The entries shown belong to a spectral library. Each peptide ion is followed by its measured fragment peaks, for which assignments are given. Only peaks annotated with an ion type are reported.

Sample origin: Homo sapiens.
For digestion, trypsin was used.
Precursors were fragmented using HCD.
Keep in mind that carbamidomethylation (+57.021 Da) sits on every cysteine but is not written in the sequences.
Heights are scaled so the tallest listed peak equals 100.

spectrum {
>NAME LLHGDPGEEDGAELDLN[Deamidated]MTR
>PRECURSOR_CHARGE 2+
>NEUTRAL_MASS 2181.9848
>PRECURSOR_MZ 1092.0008
mass/charge	relative abundance	annotation
110.072	14	imm H
175.119	4	y1
195.088	5	int(HG)
251.152	1	int(LH)
310.115	33	int(HGD)
346.224	9	b3-H2O
364.235	25	b3
407.207	22	y3
421.256	6	b4
423.198	4	int(LHGD)
518.274	4	b5-H2O
522.234	5	y4
536.284	100	b5
635.320	25	y5
750.349	7	y6
819.395	5	b8
824.364	1	y15++
863.433	7	y7
948.449	3	b9
978.919	14	y18++
992.480	5	y8
1063.473	13	b10
1082.997	4	parent-H2O++
1083.504	7	parent-H2O++ isotope
1120.531	20	y10
1191.529	3	b12
1235.561	5	y11
1320.576	3	b13
1364.601	3	y12
1548.680	6	b15
1550.670	4	y14
1647.721	37	y15
1819.758	6	y17
}
Probability correct: 99%

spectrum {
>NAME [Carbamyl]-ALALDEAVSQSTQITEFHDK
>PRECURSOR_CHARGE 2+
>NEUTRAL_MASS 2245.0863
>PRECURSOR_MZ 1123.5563
mass/charge	relative abundance	annotation
110.071	7	imm H
185.129	8	int(LA)
228.134	70	b2
245.076	11	int(DE)
285.134	8	int(FH)
299.171	100	b3
300.155	9	int(ALD)
399.199	18	y3
412.256	26	b4
413.241	9	int(LALD)
429.198	15	int(ALDE)
527.280	14	b5
546.266	17	y4
656.324	24	b6
727.365	8	b7
776.360	26	y6
889.448	10	y7
1205.581	11	y10
1420.662	23	y12
1519.729	11	y13
}
Probability correct: 99%